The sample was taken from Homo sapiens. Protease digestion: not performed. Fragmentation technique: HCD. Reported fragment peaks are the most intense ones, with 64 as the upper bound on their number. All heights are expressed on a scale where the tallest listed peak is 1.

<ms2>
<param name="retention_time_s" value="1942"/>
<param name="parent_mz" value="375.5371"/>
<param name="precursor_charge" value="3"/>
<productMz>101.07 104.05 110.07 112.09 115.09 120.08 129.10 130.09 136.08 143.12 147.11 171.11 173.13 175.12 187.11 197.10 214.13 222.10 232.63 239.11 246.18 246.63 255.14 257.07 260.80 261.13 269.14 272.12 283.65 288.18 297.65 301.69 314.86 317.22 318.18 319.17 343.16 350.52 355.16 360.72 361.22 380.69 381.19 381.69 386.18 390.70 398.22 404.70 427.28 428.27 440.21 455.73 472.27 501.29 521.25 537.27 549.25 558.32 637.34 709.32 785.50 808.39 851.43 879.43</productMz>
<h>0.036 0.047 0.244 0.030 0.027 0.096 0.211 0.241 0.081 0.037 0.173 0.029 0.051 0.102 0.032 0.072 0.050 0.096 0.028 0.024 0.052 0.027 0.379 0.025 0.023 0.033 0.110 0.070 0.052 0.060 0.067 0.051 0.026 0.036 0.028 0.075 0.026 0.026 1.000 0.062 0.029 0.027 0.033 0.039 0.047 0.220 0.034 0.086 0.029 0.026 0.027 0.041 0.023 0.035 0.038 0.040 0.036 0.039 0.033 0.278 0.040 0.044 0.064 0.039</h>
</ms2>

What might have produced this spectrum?
GRWHGDVAVK, probability 0.99

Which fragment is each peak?
| m/z | ion |
|---|---|
| 110.07 | imm(H) |
| 112.09 | imm(R-NH3) |
| 129.10 | y1-H2O+ |
| 130.09 | y1-NH3+ |
| 143.12 | internal VA-CO |
| 147.11 | y1+ |
| 171.11 | internal VA |
| 197.10 | b2-NH3+ |
| 214.13 | b2+ |
| 246.18 | y2+ |
| 269.14 | b4++ |
| 272.12 | internal GDV |
| 297.65 | b5++ |
| 317.22 | y3+ |
| 343.16 | internal GDVA |
| 355.16 | b6++ |
| 404.70 | b7++ |
| 440.21 | b8++ |
| 537.27 | b4+ |
| 709.32 | b6+ |
| 808.39 | b7+ |
| 851.43 | a8+ |
| 879.43 | b8+ |